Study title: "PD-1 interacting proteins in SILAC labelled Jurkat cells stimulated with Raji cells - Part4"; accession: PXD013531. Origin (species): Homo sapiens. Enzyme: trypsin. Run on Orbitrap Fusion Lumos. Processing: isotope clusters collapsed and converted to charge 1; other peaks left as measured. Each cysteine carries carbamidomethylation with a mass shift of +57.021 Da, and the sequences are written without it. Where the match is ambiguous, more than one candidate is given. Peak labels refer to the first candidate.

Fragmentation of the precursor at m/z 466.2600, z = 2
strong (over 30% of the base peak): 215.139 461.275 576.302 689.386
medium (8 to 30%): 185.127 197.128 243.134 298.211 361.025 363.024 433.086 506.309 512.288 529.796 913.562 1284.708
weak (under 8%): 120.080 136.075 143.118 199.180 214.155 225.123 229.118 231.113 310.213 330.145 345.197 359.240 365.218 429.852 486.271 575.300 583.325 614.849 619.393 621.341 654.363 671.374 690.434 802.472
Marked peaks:
185.127  y1
298.211  y2
461.275  y3
576.302  y4
689.386  y5
345.197  y5 2+
802.472  y6
243.134  b2
671.374  y5-H2O
225.123  b2-H2O
215.139  a2
229.118  ID internal
136.075  immonium Y
First choice: ELIDYLR(+10)
Certainty: confident, 98%
Runners-up: -
Elemental formula: C36[13C]6H68N6[15N]4O13
Calculated mass: 930.5050 Da
Precursor error: +0.5 ppm
Backbone bonds with an ion: 6 of 6
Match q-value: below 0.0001
Precursor neutral mass: 930.505 Da
Stretches of unproven order: none